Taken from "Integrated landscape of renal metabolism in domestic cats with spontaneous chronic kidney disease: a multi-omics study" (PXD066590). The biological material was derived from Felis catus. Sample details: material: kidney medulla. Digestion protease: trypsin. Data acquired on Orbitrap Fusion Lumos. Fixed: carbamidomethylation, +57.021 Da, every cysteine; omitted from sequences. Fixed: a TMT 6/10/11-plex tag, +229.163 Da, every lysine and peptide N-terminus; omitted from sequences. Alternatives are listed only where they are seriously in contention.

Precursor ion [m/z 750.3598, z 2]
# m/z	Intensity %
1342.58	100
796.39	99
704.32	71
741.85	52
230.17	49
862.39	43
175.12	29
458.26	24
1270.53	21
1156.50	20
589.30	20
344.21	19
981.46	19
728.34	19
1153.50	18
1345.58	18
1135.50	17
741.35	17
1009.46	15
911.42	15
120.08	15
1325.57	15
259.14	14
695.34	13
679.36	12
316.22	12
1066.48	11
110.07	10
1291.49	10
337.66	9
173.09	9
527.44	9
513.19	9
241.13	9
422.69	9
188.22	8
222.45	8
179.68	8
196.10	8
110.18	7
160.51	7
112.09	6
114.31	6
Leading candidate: NNMDTGFGSATR - confident
Mods: only the fixed ones; Error: +0.9 ppm; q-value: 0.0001; Taxon: Felis catus; Precursor neutral mass: 1498.705 Da; Residues whose order the peaks leave open: A10-T11
Fragment matches: 112.09 is imm. R-17; 120.08 is imm. F; 173.09 is int. AT; 175.12 is y1; 230.17 is cleaved tag; 259.14 is y2-17; 316.22 is a1; 344.21 is b1; 458.26 is b2; 589.30 is b3; 695.34 is y7; 704.32 is b4; 741.35 is parent-18^2; 741.85 is parent-17^2; 796.39 is y8; 862.39 is b6; 911.42 is y9; 981.46 is a7; 1009.46 is b7; 1066.48 is b8; 1135.50 is b9-18; 1153.50 is b9; 1156.50 is y11